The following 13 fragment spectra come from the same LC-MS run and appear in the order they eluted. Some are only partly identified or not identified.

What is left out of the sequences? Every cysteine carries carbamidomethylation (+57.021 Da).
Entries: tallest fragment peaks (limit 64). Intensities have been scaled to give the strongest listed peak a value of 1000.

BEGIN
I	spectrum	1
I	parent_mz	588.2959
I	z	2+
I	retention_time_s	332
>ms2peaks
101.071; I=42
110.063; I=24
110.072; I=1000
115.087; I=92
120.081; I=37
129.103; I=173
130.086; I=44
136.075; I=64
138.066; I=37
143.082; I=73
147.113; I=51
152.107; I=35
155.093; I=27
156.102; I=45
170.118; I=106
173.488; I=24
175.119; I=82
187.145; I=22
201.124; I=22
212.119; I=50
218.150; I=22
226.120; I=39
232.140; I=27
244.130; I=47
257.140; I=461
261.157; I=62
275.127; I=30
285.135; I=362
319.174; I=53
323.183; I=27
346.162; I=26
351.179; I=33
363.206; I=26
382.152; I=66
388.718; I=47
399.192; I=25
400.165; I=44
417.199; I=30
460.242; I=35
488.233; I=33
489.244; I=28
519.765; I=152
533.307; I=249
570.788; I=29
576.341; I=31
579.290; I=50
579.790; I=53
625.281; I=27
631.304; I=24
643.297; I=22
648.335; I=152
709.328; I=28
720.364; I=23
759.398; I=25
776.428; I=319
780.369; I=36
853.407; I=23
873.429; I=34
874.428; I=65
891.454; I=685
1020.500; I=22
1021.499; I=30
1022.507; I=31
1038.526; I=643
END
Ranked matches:
  HFDKDK(hib)SGR | fairly confident, 90%
Backbone bonds with an ion: 8 of 8 | Source protein: Spectrin alpha chain, non-erythrocytic 1 (Sptan1, P16546) | Neutral mass: 1174.577 Da
Labelled peaks: 110.07 [imm(H)], 891.45 [y(7)], 1038.53 [y(8)], 257.14 [a(2)], 285.14 [b(2)], 776.43 [y(6)], 533.31 [y(4)], 648.34 [y(5)], 519.77 [y(8)²⁺], 175.12 [y(1)], 382.15 [b(3)-H2O], 874.43 [y(7)-NH3], 319.17 [y(3)], 579.79 [p-NH3²⁺], 579.29 [p-H2O²⁺], 244.13 [internal DK], 388.72 [y(6)²⁺], 400.17 [b(3)], 120.08 [imm(F)], 1022.51 [y(8)-NH3 iso1], 417.20 [internal DK(hib)S], 1021.50 [y(8)-NH3], 232.14 [y(2)], 625.28 [b(5)-H2O], 759.40 [y(6)-NH3], 631.30 [y(5)-NH3]

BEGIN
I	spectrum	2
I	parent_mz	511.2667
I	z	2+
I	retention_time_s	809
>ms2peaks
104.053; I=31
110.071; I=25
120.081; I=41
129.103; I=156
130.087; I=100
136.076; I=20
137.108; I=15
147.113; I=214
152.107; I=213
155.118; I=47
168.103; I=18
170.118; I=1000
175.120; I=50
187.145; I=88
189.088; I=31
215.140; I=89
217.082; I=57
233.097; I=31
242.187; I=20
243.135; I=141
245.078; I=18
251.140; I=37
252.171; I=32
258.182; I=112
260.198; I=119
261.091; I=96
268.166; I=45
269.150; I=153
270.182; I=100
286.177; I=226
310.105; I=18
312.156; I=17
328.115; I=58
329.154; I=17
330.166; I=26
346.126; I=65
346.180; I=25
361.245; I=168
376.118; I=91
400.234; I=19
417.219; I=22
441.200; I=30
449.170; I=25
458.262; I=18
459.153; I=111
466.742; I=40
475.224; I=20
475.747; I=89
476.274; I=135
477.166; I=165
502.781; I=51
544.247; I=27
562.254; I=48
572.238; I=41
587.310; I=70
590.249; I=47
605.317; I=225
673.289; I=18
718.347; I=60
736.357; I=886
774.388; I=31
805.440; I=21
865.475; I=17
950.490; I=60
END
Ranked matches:
  AK(hib)MEDTLK | fairly confident, 90%
Backbone bonds with an ion: 7 of 7 | Source protein: Glycine--tRNA ligase (Gars1, Q9CZD3) | Neutral mass: 1020.519 Da
Labelled peaks: 736.36 [y(6)], 286.18 [b(2)], 605.32 [y(5)], 147.11 [y(1)], 361.25 [y(3)], 477.17 [internal MEDT], 129.10 [y(1)-H2O], 269.15 [b(2)-NH3], 476.27 [y(4)], 260.20 [y(2)], 258.18 [a(2)], 130.09 [y(1)-NH3], 261.09 [internal ME], 376.12 [internal MED], 215.14 [internal TL], 475.75 [y(7)²⁺], 187.15 [internal TL-CO], 587.31 [y(5)-H2O], 346.13 [internal EDT], 950.49 [y(7)], 718.35 [y(6)-H2O], 328.12 [internal EDT-H2O], 217.08 [internal DT], 590.25 [internal K(hib)MED], 268.17 [b(2)-H2O], 466.74 [y(7)-H2O²⁺], 233.10 [internal ME-CO], 104.05 [imm(M)], 189.09 [internal DT-CO], 330.17 [internal DTL], 346.18 [internal K(hib)M], 417.22 [b(3)], 242.19 [y(2)-H2O], 475.22 [internal K(hib)ME], 245.08 [internal ED], 458.26 [y(4)-H2O], 312.16 [internal DTL-H2O]

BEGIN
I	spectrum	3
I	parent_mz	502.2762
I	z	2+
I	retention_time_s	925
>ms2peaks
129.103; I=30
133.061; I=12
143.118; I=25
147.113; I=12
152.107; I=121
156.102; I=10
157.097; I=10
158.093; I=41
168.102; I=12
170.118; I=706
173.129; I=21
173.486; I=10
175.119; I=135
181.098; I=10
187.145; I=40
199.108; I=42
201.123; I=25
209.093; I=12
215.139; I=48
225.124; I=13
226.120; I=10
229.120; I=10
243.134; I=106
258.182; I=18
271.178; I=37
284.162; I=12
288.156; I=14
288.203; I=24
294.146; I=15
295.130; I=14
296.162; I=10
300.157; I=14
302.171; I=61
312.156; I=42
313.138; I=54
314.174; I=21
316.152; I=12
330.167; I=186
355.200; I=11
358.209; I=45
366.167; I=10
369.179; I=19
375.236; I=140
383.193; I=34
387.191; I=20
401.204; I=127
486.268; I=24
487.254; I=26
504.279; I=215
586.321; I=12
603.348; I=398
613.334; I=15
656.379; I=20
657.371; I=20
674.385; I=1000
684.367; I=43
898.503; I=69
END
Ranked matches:
  DK(hib)AVESLR | fairly confident, 90%
Backbone bonds with an ion: 6 of 7 | Neutral mass: 1002.538 Da
Labelled peaks: 674.39 [y(6)], 603.35 [y(5)], 504.28 [y(4)], 330.17 [b(2)], 375.24 [y(3)], 175.12 [y(1)], 401.20 [b(3)], 313.14 [b(2)-NH3], 358.21 [y(3)-NH3], 312.16 [b(2)-H2O], 158.09 [y(1)-NH3], 271.18 [y(2)-NH3], 383.19 [b(3)-H2O], 487.25 [y(4)-NH3], 201.12 [internal SL], 486.27 [y(4)-H2O], 288.20 [y(2)], 173.13 [internal SL-CO], 387.19 [internal AVES], 656.38 [y(6)-H2O], 300.16 [internal AVE], 586.32 [y(5)-NH3], 316.15 [internal VES], 229.12 [internal VE]

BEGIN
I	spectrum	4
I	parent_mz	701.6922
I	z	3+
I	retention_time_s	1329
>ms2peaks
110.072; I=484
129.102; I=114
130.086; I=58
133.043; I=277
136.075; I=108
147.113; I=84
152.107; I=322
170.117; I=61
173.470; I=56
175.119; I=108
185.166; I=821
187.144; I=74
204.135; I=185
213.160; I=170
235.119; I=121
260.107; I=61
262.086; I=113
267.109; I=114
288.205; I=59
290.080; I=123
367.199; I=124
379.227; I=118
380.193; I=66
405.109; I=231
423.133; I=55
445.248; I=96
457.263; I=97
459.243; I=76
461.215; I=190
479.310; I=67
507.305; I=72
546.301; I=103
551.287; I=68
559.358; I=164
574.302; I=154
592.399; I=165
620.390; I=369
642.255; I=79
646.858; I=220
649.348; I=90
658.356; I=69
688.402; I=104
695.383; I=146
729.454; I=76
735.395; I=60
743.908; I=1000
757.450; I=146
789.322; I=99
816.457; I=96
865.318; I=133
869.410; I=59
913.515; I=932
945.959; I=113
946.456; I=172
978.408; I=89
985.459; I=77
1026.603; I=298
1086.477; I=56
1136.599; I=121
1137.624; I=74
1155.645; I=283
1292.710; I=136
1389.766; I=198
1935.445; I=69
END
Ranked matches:
  LVCEDPPHELPQEGK(hib)IR | fairly confident, 85%
Backbone bonds with an ion: 12 of 16 | Neutral mass: 2102.055 Da
Labelled peaks: 743.91 [y(12)²⁺], 913.52 [y(7)], 185.17 [a(2)], 110.07 [imm(H)], 1026.60 [y(8)], 1155.65 [y(9)], 133.04 [imm(C(cam))], 405.11 [internal CED], 646.86 [y(10)²⁺], 1389.77 [y(11)], 461.22 [internal PPHE], 946.46 [y(15)²⁺ iso1], 213.16 [b(2)], 559.36 [y(4)], 574.30 [internal PPHEL], 695.38 [y(11)²⁺], 1292.71 [y(10)], 290.08 [internal CE], 235.12 [internal PH], 267.11 [internal HE], 945.96 [y(15)²⁺], 262.09 [internal CE-CO], 175.12 [y(1)], 688.40 [y(5)], 457.26 [y(7)²⁺], 816.46 [y(6)], 1137.62 [y(9)-H2O], 380.19 [internal HEL], 260.11 [internal VC], 735.40 [y(12)-NH3²⁺], 288.21 [y(2)]

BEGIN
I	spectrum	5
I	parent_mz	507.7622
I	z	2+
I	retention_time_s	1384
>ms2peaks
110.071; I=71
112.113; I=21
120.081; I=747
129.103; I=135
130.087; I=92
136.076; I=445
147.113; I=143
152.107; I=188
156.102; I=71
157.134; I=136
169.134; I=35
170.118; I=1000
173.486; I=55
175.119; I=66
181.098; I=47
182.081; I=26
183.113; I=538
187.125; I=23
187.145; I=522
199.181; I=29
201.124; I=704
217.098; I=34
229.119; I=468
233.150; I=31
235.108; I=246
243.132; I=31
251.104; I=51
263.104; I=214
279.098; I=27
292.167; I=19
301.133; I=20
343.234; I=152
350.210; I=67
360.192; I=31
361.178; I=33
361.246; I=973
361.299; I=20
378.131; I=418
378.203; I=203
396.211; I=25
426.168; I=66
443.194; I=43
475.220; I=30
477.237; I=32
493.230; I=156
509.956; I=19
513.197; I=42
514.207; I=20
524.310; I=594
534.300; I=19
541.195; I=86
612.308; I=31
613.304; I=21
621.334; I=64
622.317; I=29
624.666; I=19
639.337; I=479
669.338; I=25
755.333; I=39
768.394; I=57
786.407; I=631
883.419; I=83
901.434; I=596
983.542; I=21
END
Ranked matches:
  LDFDYK(hib)K | fairly confident, 90%
Backbone bonds with an ion: 6 of 6 | Neutral mass: 1013.510 Da
Labelled peaks: 361.25 [y(2)], 120.08 [imm(F)], 201.12 [a(2)], 786.41 [y(5)], 901.43 [y(6)], 524.31 [y(3)], 639.34 [y(4)], 229.12 [b(2)], 136.08 [imm(Y)], 378.13 [internal DFD], 235.11 [internal DF-CO], 263.10 [internal DF], 378.20 [internal YK(hib)], 493.23 [internal DYK(hib)], 343.23 [y(2)-H2O], 147.11 [y(1)], 129.10 [y(1)-H2O], 130.09 [y(1)-NH3], 541.20 [internal DFDY], 883.42 [y(6)-H2O], 350.21 [internal YK(hib)-CO], 426.17 [internal FDY], 768.39 [y(5)-H2O], 251.10 [internal DY-CO], 279.10 [internal DY]

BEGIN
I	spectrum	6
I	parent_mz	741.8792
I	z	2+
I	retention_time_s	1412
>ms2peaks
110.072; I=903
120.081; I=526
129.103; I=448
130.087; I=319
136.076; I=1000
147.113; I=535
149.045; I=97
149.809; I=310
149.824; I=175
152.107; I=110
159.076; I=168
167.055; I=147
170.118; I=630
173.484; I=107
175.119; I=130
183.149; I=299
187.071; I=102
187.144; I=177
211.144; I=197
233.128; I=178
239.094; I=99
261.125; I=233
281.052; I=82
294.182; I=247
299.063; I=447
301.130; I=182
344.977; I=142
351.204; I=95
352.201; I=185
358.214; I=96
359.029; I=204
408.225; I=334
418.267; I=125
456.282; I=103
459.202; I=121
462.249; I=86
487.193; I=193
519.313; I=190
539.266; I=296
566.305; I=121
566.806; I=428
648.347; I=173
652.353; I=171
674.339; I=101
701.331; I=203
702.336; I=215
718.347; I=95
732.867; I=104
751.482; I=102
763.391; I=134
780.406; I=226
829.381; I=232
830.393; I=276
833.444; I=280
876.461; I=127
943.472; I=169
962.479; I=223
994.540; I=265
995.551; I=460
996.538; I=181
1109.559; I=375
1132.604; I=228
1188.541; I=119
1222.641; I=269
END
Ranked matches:
  YPLFEGQETGK(hib)K | fairly confident, 90%
Backbone bonds with an ion: 8 of 11 | Source protein: Glycine--tRNA ligase (Gars1, Q9CZD3) | Neutral mass: 1481.744 Da
Labelled peaks: 136.08 [imm(Y)], 147.11 [y(1)], 120.08 [imm(F)], 129.10 [y(1)-H2O], 1109.56 [y(9)], 130.09 [y(1)-NH3], 833.44 [y(7)], 1222.64 [y(10)], 261.13 [b(2)], 962.48 [y(8)], 519.31 [y(4)], 233.13 [a(2)], 648.35 [y(5)], 418.27 [y(3)], 732.87 [p-H2O²⁺], 358.21 [internal PLF]

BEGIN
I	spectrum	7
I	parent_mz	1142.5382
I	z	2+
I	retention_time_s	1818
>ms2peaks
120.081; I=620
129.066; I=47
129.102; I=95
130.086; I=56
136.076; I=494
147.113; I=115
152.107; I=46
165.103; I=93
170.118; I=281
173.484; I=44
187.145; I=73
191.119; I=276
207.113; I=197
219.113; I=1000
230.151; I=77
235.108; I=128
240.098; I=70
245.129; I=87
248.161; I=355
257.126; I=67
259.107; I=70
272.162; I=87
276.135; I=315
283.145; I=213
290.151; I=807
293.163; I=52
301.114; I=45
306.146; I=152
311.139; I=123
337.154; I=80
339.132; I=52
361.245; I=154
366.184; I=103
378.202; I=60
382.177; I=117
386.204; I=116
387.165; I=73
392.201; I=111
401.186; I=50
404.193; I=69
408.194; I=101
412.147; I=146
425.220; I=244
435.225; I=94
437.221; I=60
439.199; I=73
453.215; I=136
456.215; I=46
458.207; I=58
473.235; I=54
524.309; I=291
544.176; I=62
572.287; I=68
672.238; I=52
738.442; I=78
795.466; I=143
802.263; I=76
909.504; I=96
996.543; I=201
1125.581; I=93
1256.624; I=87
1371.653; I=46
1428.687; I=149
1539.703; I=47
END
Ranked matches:
  FAAYFQQGDMESNGK(hib)YITK | fairly confident, 90%
Backbone bonds with an ion: 14 of 18 | Source protein: Glucose-6-phosphate isomerase (Gpi, P06745) | Neutral mass: 2283.062 Da
Labelled peaks: 219.11 [b(2)], 290.15 [b(3)], 120.08 [imm(F)], 136.08 [imm(Y)], 248.16 [y(2)], 276.14 [internal FQ], 524.31 [y(4)], 191.12 [a(2)], 425.22 [a(4)], 283.15 [internal YF-CO], 996.54 [y(8)], 207.11 [internal AY-CO], 361.25 [y(3)], 306.15 [internal AAY], 795.47 [y(6)], 453.22 [b(4)], 235.11 [internal AY], 311.14 [internal YF], 382.18 [internal AYF], 386.20 [internal NGK(hib)], 147.11 [y(1)], 909.50 [y(7)], 129.10 [y(1)-H2O], 435.23 [internal GK(hib)Y], 1125.58 [y(9)], 1256.62 [y(10)], 272.16 [internal GK(hib)], 738.44 [y(5)], 230.15 [y(2)-H2O], 439.20 [internal YFQ], 259.11 [internal SNG], 404.19 [internal FQQ], 257.13 [internal QQ], 378.20 [internal K(hib)Y], 130.09 [y(1)-NH3], 473.24 [internal SNGK(hib)], 1539.70 [y(13)-NH3], 1371.65 [y(11)], 301.11 [internal QGD]

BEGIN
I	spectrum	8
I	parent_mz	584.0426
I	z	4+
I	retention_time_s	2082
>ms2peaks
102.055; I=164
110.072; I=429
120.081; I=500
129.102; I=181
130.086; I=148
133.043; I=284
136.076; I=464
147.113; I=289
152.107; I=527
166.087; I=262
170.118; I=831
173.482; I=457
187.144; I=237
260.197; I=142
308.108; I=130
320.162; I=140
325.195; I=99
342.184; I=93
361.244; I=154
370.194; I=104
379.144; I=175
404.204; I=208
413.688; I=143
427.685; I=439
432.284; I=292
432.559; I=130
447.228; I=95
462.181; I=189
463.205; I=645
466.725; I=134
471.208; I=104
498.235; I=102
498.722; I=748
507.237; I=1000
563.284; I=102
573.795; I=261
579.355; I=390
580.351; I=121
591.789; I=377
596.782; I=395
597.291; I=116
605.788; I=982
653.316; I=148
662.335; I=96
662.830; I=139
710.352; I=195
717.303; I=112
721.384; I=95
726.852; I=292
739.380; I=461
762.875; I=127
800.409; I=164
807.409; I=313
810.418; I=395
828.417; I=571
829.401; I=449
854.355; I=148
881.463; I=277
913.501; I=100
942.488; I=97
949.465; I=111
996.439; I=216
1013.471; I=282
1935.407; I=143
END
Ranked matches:
  HM(ox)GLFDHAAK(hib)IEAACFATIK | fairly confident, 90%
Backbone bonds with an ion: 14 of 19 | Source protein: Isocitrate dehydrogenase [NAD] subunit alpha, mitochondrial (Idh3a, Q9D6R2) | Neutral mass: 2332.141 Da
Labelled peaks: 605.79 [b(10)²⁺], 498.72 [b(9)²⁺], 463.21 [b(8)²⁺], 120.08 [imm(F)], 739.38 [y(6)], 427.69 [b(7)²⁺], 110.07 [imm(H)], 810.42 [y(7)], 596.78 [b(10)-H2O²⁺], 579.36 [y(5)], 726.85 [b(12)²⁺], 432.28 [y(4)], 147.11 [y(1)], 133.04 [imm(C(cam))], 881.46 [y(8)], 996.44 [b(9)], 129.10 [y(1)-H2O], 379.14 [internal ACF], 102.06 [imm(E)], 800.41 [y(14)-NH3²⁺], 361.24 [y(3)], 130.09 [y(1)-NH3], 653.32 [b(11)-H2O²⁺], 854.36 [b(7)], 260.20 [y(2)], 320.16 [internal FAT], 308.11 [internal CF], 717.30 [b(6)], 370.19 [y(6)²⁺], 662.34 [b(11)²⁺]

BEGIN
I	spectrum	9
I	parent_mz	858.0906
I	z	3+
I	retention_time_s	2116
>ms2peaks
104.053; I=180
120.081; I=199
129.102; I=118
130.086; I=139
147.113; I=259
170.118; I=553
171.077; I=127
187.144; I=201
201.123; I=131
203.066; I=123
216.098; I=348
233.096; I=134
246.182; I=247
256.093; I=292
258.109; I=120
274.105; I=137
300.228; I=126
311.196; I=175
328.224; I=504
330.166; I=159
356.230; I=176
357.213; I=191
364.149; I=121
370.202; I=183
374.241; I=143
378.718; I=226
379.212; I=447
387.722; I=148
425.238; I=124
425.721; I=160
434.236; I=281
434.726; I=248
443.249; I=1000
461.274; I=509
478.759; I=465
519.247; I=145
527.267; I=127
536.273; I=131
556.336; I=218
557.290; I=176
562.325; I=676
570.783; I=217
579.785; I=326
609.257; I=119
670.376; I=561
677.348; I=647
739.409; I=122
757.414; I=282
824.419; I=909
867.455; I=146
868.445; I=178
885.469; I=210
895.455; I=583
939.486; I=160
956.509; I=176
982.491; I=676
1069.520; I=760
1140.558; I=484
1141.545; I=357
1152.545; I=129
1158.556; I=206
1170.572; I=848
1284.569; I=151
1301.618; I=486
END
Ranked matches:
  LK(hib)DLNSQADSLMTSSAFDTSQVK | fairly confident, 90%
Backbone bonds with an ion: 21 of 22 | Source protein: Spectrin alpha chain, non-erythrocytic 1 (Sptan1, P16546) | Neutral mass: 2571.250 Da
Labelled peaks: 443.25 [b(3)], 824.42 [y(7)], 1170.57 [y(11)], 1069.52 [y(10)], 562.33 [y(5)], 982.49 [y(9)], 677.35 [y(6)], 895.46 [y(8)], 670.38 [b(5)], 461.27 [y(4)], 328.22 [b(2)], 1301.62 [y(12)], 1140.56 [b(10)-H2O], 478.76 [b(8)²⁺], 379.21 [b(6)²⁺], 1141.55 [b(10)-NH3], 216.10 [internal SQ], 579.79 [b(10)²⁺], 256.09 [internal ADS-H2O], 757.41 [b(6)], 434.24 [b(7)-H2O²⁺], 147.11 [y(1)], 434.73 [b(7)-NH3²⁺], 246.18 [y(2)], 556.34 [b(4)], 570.78 [b(10)-H2O²⁺], 885.47 [b(7)], 1158.56 [b(10)], 120.08 [imm(F)], 357.21 [y(3)-NH3], 370.20 [b(6)-H2O²⁺], 104.05 [imm(M)], 868.45 [b(7)-NH3], 956.51 [b(8)], 356.23 [y(3)-H2O], 311.20 [b(2)-NH3], 939.49 [b(8)-NH3], 330.17 [internal K(hib)D], 1284.57 [y(12)-NH3], 867.46 [b(7)-H2O], 374.24 [y(3)], 130.09 [y(1)-NH3], 274.11 [internal ADS], 233.10 [internal MT], 536.27 [b(9)²⁺], 201.12 [internal SL], 1152.55 [y(11)-H2O], 527.27 [b(9)-H2O²⁺], 300.23 [a(2)], 425.24 [b(3)-H2O], 203.07 [internal DS], 739.41 [b(6)-H2O], 129.10 [y(1)-H2O]

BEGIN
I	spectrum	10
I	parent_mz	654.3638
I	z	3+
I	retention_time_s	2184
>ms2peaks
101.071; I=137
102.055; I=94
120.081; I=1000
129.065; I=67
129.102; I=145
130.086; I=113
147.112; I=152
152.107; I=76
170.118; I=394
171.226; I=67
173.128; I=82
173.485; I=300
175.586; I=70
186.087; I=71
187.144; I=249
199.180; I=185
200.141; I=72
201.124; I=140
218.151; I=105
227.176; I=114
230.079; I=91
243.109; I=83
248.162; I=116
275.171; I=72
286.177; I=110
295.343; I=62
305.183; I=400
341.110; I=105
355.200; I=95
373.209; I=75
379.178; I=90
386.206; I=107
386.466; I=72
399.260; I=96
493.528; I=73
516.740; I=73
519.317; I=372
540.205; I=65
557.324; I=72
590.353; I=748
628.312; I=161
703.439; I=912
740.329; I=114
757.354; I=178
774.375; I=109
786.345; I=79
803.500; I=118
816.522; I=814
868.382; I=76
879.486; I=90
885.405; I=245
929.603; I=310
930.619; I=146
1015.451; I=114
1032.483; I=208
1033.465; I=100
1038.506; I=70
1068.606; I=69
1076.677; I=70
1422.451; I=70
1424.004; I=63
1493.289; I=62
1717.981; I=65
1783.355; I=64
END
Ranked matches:
  VTGQNQEQFLLLAK(hib)SAK | fairly confident, 90%
Backbone bonds with an ion: 13 of 16 | Source protein: COP9 signalosome complex subunit 7a (Cops7a, Q9CZ04) | Neutral mass: 1960.070 Da
Labelled peaks: 120.08 [imm(F)], 703.44 [y(6)], 816.52 [y(7)], 590.35 [y(5)], 305.18 [y(3)], 519.32 [y(4)], 929.60 [y(8)], 885.41 [b(8)], 1032.48 [b(9)], 199.18 [internal LL-CO], 757.35 [b(7)], 628.31 [b(6)], 147.11 [y(1)], 129.10 [y(1)-H2O], 201.12 [b(2)], 101.07 [imm(Q)], 740.33 [b(7)-NH3], 227.18 [internal LL], 1015.45 [b(9)-NH3], 130.09 [y(1)-NH3], 286.18 [internal AK(hib)], 386.21 [b(4)], 218.15 [y(2)], 399.26 [internal LAK(hib)], 355.20 [internal AK(hib)S-H2O], 102.06 [imm(E)], 243.11 [internal QN], 173.13 [a(2)], 868.38 [b(8)-NH3], 373.21 [internal AK(hib)S], 200.14 [y(2)-H2O], 186.09 [internal GQ], 1076.68 [y(9)]

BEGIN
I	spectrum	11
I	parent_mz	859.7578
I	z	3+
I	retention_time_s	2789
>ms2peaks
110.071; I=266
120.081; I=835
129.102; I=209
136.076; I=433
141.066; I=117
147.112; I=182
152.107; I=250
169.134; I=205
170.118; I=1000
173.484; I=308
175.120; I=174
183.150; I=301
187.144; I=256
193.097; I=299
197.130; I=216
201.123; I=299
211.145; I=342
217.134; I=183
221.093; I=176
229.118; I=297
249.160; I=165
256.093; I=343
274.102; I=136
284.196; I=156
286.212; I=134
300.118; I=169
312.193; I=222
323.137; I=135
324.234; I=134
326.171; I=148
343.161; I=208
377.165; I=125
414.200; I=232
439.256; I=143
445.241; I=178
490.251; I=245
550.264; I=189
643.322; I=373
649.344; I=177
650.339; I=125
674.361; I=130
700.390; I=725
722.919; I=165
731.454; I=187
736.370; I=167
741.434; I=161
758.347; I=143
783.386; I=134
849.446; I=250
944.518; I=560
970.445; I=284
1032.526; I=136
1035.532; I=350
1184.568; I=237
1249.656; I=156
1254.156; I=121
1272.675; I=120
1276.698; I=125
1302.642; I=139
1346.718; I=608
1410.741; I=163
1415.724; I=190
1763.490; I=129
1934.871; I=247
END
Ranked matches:
  DINAYN(deam)GETPTEK(hib)LPFPIIDDK | tentative, 40%
Neutral mass: 2576.252 Da
Labelled peaks: 120.08 [imm(F)], 700.39 [y(6)], 944.52 [y(8)], 136.08 [imm(Y)], 201.12 [a(2)], 229.12 [b(2)], 490.25 [y(4)], 414.20 [b(4)], 129.10 [y(1)-H2O], 343.16 [b(3)], 147.11 [y(1)], 439.26 [internal PIID], 377.17 [y(3)]

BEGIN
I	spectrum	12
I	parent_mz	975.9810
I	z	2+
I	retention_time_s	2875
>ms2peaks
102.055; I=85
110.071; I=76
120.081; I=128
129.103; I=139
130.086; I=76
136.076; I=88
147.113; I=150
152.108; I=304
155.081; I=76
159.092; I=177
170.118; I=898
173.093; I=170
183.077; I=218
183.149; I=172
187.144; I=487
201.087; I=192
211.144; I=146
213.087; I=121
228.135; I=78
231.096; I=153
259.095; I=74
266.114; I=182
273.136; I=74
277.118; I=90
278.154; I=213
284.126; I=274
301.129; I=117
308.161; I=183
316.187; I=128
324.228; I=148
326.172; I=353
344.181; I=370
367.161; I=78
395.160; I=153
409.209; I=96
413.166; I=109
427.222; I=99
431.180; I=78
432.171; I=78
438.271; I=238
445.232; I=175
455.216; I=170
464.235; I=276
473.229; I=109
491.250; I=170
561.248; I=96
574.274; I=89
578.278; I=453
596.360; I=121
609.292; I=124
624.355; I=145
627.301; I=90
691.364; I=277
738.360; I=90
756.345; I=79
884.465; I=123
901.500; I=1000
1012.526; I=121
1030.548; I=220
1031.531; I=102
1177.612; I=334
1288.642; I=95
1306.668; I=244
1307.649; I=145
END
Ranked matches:
  EATEK(hib)EFEPLLNWMK | fairly confident, 90%
Backbone bonds with an ion: 10 of 14 | Source protein: Endoplasmin (Hsp90b1, P08113) | Neutral mass: 1949.947 Da
Labelled peaks: 901.50 [y(7)], 578.28 [y(4)], 344.18 [internal EK(hib)], 326.17 [internal EK(hib)-H2O], 1177.61 [y(9)], 691.36 [y(5)], 464.24 [y(3)], 284.13 [b(3)-H2O], 438.27 [internal PLLN], 1030.55 [y(8)], 183.08 [b(2)-H2O], 278.15 [y(2)], 201.09 [b(2)], 159.09 [imm(W)], 445.23 [internal TEK(hib)], 183.15 [internal PL-CO], 173.09 [a(2)], 455.22 [internal EK(hib)E-H2O], 491.25 [internal K(hib)EF], 147.11 [y(1)], 324.23 [internal PLL], 211.14 [internal PL], 624.36 [internal PLLNW], 129.10 [y(1)-H2O], 120.08 [imm(F)], 316.19 [internal EK(hib)-CO], 1012.53 [y(8)-H2O], 301.13 [internal NW], 413.17 [b(4)-H2O], 473.23 [internal EK(hib)E], 427.22 [internal TEK(hib)-H2O], 561.25 [y(4)-NH3], 1288.64 [y(10)-H2O], 277.12 [internal EF], 627.30 [b(5)-H2O], 574.27 [internal TEK(hib)E], 102.06 [a(1)], 756.35 [b(6)-H2O], 431.18 [b(4)], 228.14 [internal LN], 432.17 [internal NWM], 130.09 [y(1)-NH3], 273.14 [internal NW-CO]

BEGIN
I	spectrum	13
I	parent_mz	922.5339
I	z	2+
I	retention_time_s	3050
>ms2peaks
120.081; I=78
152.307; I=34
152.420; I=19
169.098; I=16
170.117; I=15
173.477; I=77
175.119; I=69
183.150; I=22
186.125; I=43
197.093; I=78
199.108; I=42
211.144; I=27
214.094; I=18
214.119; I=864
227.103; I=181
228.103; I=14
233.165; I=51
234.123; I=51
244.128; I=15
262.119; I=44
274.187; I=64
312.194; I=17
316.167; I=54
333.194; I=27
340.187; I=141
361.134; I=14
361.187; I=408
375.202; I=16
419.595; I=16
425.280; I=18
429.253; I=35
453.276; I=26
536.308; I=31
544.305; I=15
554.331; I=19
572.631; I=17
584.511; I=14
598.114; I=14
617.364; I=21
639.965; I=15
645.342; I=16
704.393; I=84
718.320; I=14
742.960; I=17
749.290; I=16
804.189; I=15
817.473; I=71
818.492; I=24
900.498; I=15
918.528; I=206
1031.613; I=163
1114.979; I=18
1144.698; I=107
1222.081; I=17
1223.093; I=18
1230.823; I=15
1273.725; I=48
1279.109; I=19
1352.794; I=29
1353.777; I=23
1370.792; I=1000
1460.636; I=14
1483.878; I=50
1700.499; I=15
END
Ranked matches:
  VNFLPEIITLSK(hib)EVR | fairly confident, 90%
Backbone bonds with an ion: 11 of 14 | Source protein: Cytoplasmic dynein 1 heavy chain 1 (Dync1h1, Q9JHU4) | Neutral mass: 1843.053 Da
Labelled peaks: 1370.79 [y(11)], 214.12 [b(2)], 361.19 [b(3)], 918.53 [y(7)], 227.10 [internal PE], 1031.61 [y(8)], 340.19 [internal LPE], 1144.70 [y(9)], 704.39 [y(5)], 197.09 [b(2)-NH3], 120.08 [imm(F)], 817.47 [y(6)], 175.12 [y(1)], 274.19 [y(2)], 234.12 [internal NF-CO], 1483.88 [y(12)], 262.12 [internal NF], 186.13 [a(2)], 199.11 [internal PE-CO], 211.14 [internal LP], 333.19 [a(3)], 1353.78 [y(11)-NH3], 183.15 [internal LP-CO], 617.36 [y(4)], 375.20 [internal NFL]

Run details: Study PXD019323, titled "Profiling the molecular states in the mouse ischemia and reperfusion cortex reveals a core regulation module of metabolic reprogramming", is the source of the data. The material is from Mus musculus. The study examines how lactate accumulating during the ischemia stage of ischemic stroke affects brain injury through protein lysine lactylation. Label-free proteome and lactylproteome profiling compared mouse ischemic cortex from sham mice, mice after 6 h ischemia, and mice after 1.5 h ischemia plus 24 h reperfusion, with three replicates per group. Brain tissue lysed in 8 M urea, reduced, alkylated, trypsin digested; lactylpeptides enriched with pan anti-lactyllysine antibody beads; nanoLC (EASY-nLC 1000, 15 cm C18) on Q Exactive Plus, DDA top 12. The proteins underwent trypsin digestion. The instrument in this experiment was Q Exactive Plus; ions were fragmented by HCD.